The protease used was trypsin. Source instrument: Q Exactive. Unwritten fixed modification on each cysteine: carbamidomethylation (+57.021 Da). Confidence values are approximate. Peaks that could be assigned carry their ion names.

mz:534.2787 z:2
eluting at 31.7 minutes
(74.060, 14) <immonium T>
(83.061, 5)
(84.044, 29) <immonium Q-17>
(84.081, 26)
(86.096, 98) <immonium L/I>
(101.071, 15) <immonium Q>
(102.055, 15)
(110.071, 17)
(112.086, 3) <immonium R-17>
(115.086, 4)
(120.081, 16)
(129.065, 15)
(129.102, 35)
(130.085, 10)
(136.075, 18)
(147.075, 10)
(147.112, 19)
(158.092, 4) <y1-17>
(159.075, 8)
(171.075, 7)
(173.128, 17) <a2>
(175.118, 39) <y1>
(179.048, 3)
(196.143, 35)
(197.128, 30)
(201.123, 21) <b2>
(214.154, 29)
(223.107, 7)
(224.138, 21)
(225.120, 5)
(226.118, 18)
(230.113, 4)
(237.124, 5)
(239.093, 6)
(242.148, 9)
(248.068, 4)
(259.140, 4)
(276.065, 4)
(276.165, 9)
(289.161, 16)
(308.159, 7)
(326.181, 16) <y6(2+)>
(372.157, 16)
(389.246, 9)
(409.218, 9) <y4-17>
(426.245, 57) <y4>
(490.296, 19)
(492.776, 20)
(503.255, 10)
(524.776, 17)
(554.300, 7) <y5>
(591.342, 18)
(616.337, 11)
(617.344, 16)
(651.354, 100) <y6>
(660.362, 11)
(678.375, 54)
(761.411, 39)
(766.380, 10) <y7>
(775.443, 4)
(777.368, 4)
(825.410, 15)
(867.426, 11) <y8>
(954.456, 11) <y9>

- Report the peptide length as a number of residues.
  10 amino acid residues.

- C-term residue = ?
  Arginine, written R.

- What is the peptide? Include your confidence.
  1. ISTDPQPPGR (prob. 99%)